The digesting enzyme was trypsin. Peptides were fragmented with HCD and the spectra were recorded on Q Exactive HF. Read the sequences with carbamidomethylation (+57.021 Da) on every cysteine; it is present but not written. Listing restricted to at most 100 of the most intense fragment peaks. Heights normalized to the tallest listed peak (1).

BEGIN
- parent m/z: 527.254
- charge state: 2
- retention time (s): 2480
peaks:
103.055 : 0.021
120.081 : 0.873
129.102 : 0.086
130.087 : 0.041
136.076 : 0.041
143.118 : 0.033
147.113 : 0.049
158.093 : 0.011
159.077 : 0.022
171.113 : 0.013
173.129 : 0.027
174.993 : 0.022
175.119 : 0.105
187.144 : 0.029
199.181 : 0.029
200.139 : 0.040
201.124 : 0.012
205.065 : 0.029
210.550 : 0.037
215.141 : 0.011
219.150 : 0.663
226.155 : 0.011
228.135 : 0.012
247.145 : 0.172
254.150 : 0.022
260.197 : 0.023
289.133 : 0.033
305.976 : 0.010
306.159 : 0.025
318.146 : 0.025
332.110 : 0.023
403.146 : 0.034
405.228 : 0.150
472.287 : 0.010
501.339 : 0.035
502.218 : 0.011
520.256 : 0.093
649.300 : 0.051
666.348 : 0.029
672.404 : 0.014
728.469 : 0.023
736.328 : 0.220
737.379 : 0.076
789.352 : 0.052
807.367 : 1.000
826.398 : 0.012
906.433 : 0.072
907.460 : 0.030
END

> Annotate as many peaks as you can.
mz,ion
175.119,y1
306.159,y2
405.228,y3
520.256,y4
649.300,y5
736.328,y6
807.367,y7
906.433,y8
247.145,b2
158.093,y1-17
289.133,y2-17
789.352,y7-18
219.150,a2
143.118,int. VA-28
159.077,int. AS
171.113,int. VA
332.110,int. SED
403.146,int. ASED
120.081,imm. F

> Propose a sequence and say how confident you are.
1. FVASEDVMR - 99%

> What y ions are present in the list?
y1, y2, y3, y4, y5, y6, y7 and y8.

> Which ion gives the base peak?
Assignment for m/z 807.367: y7, i.e. the last 7 residues (ASEDVMR), charge 1+.